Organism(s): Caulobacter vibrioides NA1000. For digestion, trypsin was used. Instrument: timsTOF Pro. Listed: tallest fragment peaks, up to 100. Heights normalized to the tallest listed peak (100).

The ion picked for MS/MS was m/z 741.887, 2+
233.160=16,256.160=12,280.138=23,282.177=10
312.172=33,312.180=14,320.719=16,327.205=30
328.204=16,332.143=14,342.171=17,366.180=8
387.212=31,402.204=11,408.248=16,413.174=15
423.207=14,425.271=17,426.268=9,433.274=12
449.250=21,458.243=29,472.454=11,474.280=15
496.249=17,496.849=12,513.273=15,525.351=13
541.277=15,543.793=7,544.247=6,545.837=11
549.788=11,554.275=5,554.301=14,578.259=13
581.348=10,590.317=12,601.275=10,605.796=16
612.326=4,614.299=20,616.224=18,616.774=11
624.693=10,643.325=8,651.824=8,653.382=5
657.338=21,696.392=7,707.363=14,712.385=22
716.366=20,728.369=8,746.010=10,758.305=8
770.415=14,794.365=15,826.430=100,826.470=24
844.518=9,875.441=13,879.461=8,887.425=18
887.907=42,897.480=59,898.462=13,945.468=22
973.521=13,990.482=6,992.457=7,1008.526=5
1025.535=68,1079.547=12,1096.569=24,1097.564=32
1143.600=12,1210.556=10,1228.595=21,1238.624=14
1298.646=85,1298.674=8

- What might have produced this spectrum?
  1) AIAMAQAGGMGVLHR - 99%

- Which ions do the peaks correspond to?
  {"312.180": "y2", "387.212": "b4", "458.243": "b5", "513.273": "y10^2+", "581.348": "y5", "605.796": "y12-NH3^2+", "614.299": "y12^2+", "657.338": "b7", "712.385": "y6", "826.430": "y8", "897.480": "y9", "1025.535": "y10", "1079.547": "y11-NH3", "1096.569": "y11", "1097.564": "y11 M+1", "1298.646": "y13"}

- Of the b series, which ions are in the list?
  b4, b5 and b7.

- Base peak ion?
  The peak at m/z 826.430 is y8: the last 8 residues (GGMGVLHR), charge 1+.

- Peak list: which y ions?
  y2, y5, y6, y8, y9, y10, y11, y12 and y13.